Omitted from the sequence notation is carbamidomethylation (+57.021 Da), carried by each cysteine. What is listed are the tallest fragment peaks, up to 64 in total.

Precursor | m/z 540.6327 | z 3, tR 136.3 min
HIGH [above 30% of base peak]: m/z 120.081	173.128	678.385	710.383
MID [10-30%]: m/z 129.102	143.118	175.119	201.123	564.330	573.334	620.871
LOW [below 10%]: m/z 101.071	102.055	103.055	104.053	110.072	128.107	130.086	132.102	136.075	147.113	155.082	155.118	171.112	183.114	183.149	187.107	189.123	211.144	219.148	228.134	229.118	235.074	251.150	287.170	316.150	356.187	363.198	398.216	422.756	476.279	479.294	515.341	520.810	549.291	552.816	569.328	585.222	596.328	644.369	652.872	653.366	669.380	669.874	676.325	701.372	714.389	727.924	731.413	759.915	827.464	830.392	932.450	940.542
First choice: TVDISM(+15.99)ILSEAIRR
P(correct): 0.99
PTMs: oxidation on M6 | Formula: C68H122N20O23S | Monoisotopic mass: 1618.8712 Da | Error: +3.1 ppm | Intensity explained: 67% | Protein's organism: Homo sapiens | Order not shown by the fragments: S9-E10, A11-R13
Peak identities:
102.06  immonium E
104.05  immonium M
173.13  a2
175.12  y1
183.11  b2-H2O
201.12  b2
229.12  internal DI
235.07  internal SM(+15.99)
316.15  b3
422.76  y7 2+
479.29  y8 2+
515.34  y4
520.81  y9-CH4SO 2+
552.82  y9 2+
564.33  y10-CH4SO 2+
596.33  y10 2+
620.87  y11-CH4SO 2+
652.87  y11 2+
678.39  y12-CH4SO 2+
701.37  y12-H2O 2+
710.38  y12 2+
714.39  y6-NH3
727.92  y13-CH4SO 2+
731.41  y6
759.92  y13 2+
827.46  y7-NH3

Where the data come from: Sampled organism(s): Homo sapiens. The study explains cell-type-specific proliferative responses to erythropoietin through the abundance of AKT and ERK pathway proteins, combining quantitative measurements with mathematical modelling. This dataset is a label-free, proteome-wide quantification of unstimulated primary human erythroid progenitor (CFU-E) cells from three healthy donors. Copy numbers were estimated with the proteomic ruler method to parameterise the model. The sample: strain: primary erythroid progenitor (CFU-E) cells; material: whole cell lysate; clinical group: healthy donor; treatment: unstimulated, growth factor deprived; method: label-free LC-MS/MS, Q Exactive. The enzyme used for digestion was trypsin. The peptide ions were fragmented by HCD.